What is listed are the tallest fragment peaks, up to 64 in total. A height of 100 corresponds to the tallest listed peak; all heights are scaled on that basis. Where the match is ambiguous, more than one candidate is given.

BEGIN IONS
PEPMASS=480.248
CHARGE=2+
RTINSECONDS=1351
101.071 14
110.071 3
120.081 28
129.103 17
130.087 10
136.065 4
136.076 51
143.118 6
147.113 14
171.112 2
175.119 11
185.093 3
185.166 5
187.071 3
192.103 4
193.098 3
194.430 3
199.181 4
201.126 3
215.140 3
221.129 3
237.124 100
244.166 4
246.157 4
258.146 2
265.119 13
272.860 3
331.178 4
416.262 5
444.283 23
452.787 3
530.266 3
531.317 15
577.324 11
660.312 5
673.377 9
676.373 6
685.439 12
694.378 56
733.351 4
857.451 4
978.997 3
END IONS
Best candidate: QHYSLSPK (medium, 80%)
Measured neutral mass: 958.481 Da
Identified fragments: y1 = 147.113, y2 = 244.166, y4 = 444.283, y5 = 531.317, y6 = 694.378, y1-H2O = 129.103, y1-NH3 = 130.087, y6-H2O = 676.373, a1 = 101.071, SP internal = 185.093, SL internal = 201.126, imm(H) = 110.071, imm(Y) = 136.076

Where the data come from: The sample was obtained from Homo sapiens. Experimental condition: material: saliva; clinical group: healthy. Acquired with HCD fragmentation.